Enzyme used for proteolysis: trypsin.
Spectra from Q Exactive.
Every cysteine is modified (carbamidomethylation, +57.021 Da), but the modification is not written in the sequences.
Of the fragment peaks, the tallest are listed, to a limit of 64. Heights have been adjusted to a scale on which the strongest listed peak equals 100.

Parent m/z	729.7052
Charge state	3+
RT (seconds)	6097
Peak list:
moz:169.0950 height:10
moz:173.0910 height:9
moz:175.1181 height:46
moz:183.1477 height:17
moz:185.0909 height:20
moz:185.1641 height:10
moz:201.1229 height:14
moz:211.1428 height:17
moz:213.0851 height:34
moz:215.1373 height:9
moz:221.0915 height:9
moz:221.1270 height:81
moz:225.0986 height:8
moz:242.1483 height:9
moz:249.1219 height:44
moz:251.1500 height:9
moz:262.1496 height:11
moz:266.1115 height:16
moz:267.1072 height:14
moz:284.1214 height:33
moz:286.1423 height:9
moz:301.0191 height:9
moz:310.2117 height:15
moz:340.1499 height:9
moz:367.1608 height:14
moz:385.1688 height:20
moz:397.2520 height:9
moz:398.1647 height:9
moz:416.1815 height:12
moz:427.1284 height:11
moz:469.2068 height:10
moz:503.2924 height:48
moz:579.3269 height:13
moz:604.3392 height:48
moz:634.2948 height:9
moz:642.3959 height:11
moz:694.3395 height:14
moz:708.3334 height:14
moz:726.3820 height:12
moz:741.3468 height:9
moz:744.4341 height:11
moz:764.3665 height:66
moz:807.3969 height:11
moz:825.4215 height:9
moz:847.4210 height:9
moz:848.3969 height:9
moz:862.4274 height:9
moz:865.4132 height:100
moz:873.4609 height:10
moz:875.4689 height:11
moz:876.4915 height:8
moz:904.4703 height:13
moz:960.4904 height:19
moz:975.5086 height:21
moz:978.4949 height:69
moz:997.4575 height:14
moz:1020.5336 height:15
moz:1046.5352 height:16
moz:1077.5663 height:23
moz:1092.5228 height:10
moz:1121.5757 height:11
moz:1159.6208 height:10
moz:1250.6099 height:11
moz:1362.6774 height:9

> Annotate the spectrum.
175.1181  y1
201.1229  int LS
215.1373  int LT
221.0915  int YG
221.1270  a2
242.1483  int GAL
249.1219  b2
262.1496  y2
469.2068  b4
503.2924  y5
604.3392  y6
708.3334  b7-18
764.3665  y7
807.3969  b8-18
848.3969  y8-17
865.4132  y8
960.4904  y9-18
978.4949  y9
997.4575  b10
1077.5663  y10
1092.5228  b11-18

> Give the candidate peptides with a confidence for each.
#1 TFYGLSGVGDLVLTCTGALSR | firm, 99%

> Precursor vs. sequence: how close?
The calculated m/z is 729.7087, so the error is -4.7 ppm.